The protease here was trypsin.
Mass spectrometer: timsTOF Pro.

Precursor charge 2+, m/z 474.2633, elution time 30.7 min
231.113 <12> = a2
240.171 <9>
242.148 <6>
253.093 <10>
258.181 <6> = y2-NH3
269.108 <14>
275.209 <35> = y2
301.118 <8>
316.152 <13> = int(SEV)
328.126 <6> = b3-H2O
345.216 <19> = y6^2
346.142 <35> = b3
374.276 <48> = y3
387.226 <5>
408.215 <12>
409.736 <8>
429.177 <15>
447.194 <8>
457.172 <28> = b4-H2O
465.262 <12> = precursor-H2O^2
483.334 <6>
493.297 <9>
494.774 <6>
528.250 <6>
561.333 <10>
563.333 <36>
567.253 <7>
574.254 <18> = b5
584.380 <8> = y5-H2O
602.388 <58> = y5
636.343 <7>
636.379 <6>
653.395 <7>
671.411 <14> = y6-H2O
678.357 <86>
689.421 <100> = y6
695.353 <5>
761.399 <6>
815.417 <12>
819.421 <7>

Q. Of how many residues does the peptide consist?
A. The peptide is 8 residues long.

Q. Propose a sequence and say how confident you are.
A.
#1 (pyro)-QFSEVVKK 95%

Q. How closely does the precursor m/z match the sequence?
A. Theory gives m/z 474.2635; the error is then -0.4 ppm.

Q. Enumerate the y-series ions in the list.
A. y2, y3, y5 and y6.